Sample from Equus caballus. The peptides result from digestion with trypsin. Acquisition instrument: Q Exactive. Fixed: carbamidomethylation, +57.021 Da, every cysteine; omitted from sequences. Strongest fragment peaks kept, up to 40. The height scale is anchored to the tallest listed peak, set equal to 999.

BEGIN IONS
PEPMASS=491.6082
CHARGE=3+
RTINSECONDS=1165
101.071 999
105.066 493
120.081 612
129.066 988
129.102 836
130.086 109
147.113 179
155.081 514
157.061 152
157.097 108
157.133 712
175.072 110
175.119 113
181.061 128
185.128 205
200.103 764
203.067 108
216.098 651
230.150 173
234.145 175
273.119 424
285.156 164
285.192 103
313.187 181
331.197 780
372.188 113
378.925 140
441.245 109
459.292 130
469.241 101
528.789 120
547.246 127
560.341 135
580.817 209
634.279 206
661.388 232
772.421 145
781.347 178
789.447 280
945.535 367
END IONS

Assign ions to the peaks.
101.071 = a2, 129.066 = b2, 129.102 = y1-H2O, 331.197 = y3, 200.103 = b3, 157.133 = int(AI-CO), 216.098 = int(SQ), 273.119 = int(SQG), 945.535 = y9, 789.447 = y7, 661.388 = y6, 580.817 = y11(2+), 185.128 = int(AI), 313.187 = b4, 147.113 = y1, 234.145 = y2, 230.150 = y4(2+), 285.156 = int(QGV), 772.421 = y7-NH3, 560.341 = y5, 459.292 = y4, 528.789 = y10-NH3(2+), 372.188 = int(SQGV), 130.086 = y1-NH3, 157.097 = y3-H2O(2+), 285.192 = a4

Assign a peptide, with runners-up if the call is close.
GAAISQGVQTTKPSK
Confidence: near certain, 99%

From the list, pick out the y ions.
y1, y2, y3, y4, y5, y6, y7, y9 and y11.

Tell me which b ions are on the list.
b2, b3 and b4.